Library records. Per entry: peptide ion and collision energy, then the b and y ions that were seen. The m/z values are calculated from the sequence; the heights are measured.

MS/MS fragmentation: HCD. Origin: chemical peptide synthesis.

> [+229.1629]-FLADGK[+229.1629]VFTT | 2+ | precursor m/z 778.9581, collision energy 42
377.239   100 b1+; 676.387   76 b4+; 490.323   51 b2+; 545.837   39 b6++; 561.360   28 b3+
881.529   22 y6+; 595.371   16 b7++; 733.408   14 b5+; 668.905   9 b8++; 1180.677   8 y9+
1067.593   7 y8+; 996.556   5 y7+; 824.508   4 y5+; 719.429   3 b9++; 221.113   2 y2+
1090.666   1 b6+

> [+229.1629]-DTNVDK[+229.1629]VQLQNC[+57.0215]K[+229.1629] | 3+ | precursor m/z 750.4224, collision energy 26
738.442   100 y8++; 774.383   57 b5+; 736.430   48 b9++; 679.888   38 b8++; 615.858   29 b7++
650.349   24 y3+; 800.459   24 b10++; 778.408   19 y4+; 891.492   19 y5+; 345.197   14 b1+
566.324   14 b6++; 857.480   14 b11++; 953.035   14 y12++; 1019.551   14 y6+; 376.276   10 y1+
536.306   10 y2+; 795.956   10 y9++; 937.496   10 b12++; 659.356   5 b4+; 902.511   5 y11++
1118.619   5 y7+

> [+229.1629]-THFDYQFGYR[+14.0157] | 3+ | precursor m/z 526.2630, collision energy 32
365.690   100 b4++; 556.288   50 y4+; 468.277   46 b2+; 409.219   26 y3+; 189.135   24 y1+
684.346   21 y5+; 730.372   21 b4+; 847.410   16 y6+; 447.221   15 b5++; 511.251   14 b6++
234.642   12 b2++; 962.437   11 y7+; 893.435   8 b5+; 308.176   7 b3++; 331.218   7 b1+
615.345   5 b3+; 694.827   5 b9++; 278.648   3 y4++; 352.198   3 y2+; 424.208   2 y6++
1021.494   1 b6+

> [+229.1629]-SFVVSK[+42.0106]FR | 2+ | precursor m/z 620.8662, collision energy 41
175.119   100 y1+; 563.339   66 b3+; 317.202   56 b1+; 464.271   56 b2+; 662.407   34 b4+
749.440   29 b5+; 322.187   13 y2+; 579.325   12 y4+; 678.393   12 y5+; 777.462   8 y6+
492.293   6 y3+; 924.530   4 y7+; 460.276   2 b6++; 919.545   2 b6+

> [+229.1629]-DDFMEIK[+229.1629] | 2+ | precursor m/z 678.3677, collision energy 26
460.224   100 b2+; 896.511   79 y5+; 867.376   56 b5+; 489.360   47 y2+; 376.276   42 y1+
345.197   32 b1+; 980.460   30 b6+; 1011.538   26 y6+; 749.443   25 y4+; 738.333   22 b4+
607.292   17 b3+; 618.402   17 y3+

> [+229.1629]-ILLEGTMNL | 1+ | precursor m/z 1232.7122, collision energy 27
698.465   100 b4+; 856.534   68 b6+; 569.422   66 b3+; 987.575   57 b7+; 1101.618   51 b8+
456.338   49 b2+; 343.254   34 b1+; 755.486   29 b5+; 890.465   10 y8+; 777.381   6 y7+
664.297   3 y6+; 246.145   2 y2+; 535.254   2 y5+

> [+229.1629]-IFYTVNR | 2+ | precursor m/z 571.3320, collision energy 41
175.119   100 y1+; 490.323   75 b2+; 343.254   62 b1+; 653.386   60 b3+; 754.434   48 b4+
799.410   37 y6+; 652.341   16 y5+; 289.162   14 y2+; 388.230   11 y3+; 489.278   11 y4+
853.502   5 b5+

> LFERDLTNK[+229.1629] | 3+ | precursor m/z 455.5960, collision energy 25
626.348   100 y8++; 552.814   95 y7++; 490.319   40 y2+; 376.276   21 y1+; 774.414   13 b6+
591.366   10 y3+; 488.293   9 y6++; 661.330   9 b5+; 261.160   7 b2+; 875.462   5 b7+
331.169   4 b5++; 296.187   3 y3++; 438.235   3 b7++; 245.663   2 y2++; 387.711   2 b6++
390.202   1 b3+; 546.303   1 b4+; 704.450   1 y4+; 819.477   1 y5+

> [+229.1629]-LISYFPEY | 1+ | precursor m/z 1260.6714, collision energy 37
343.254   100 b1+; 543.370   98 b3+; 456.338   60 b2+; 706.434   29 b4+; 408.177   10 y3+
853.502   7 b5+; 311.124   2 y2+

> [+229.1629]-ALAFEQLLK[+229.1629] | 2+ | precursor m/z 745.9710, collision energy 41
301.207   100 b1+; 376.276   99 y1+; 485.328   86 b3+; 414.291   84 b2+; 889.498   77 b6+
761.440   64 b5+; 489.360   60 y2+; 632.397   51 b4+; 602.444   37 y3+; 1002.582   33 b7+
730.502   26 y4+; 1006.613   25 y6+; 859.545   24 y5+; 1077.651   24 y7+; 1190.735   17 y8+
1115.666   8 b8+

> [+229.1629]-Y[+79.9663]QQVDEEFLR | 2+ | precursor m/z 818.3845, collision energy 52
175.119   100 y1+; 473.200   56 b1+; 601.258   36 b2+; 729.317   29 b3+; 435.271   19 y3+
693.357   14 y5+; 943.412   11 b5+; 288.203   10 y2+; 564.314   9 y4+; 828.385   5 b4+

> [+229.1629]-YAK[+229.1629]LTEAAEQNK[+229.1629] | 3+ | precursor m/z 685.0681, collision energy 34
618.377   100 y3+; 582.855   82 b6++; 718.414   63 b9++; 653.892   55 b8++; 490.319   36 y2+
518.334   28 b5++; 376.276   27 y1+; 747.420   26 y4+; 889.494   26 y6+; 467.810   25 b4++
818.457   25 y5+; 830.985   24 y11++; 782.443   23 b10++; 411.268   20 b3++; 393.234   16 b1+
839.464   13 b11++; 1018.537   10 y7+; 1119.584   10 y8+; 795.467   8 y10++; 464.271   6 b2+
1232.668   5 y9+; 821.529   3 b3+; 1035.660   3 b5+; 1235.740   3 b7+; 1306.777   3 b8+
1435.820   3 b9+; 309.692   2 y3++; 1164.703   2 b6+

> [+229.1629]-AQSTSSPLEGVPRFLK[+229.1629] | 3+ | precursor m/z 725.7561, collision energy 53
301.207   100 b1+; 376.276   70 y1+; 429.266   68 b2+; 516.298   37 b3+; 489.360   30 y2+
617.346   26 b4+; 791.410   26 b6+; 704.378   25 b5+; 636.428   23 y3+; 888.462   6 b7+
889.582   5 y5+; 1045.672   4 y7+; 445.295   3 y5++; 523.340   2 y7++; 1001.547   2 b8+
1287.799   1 y9+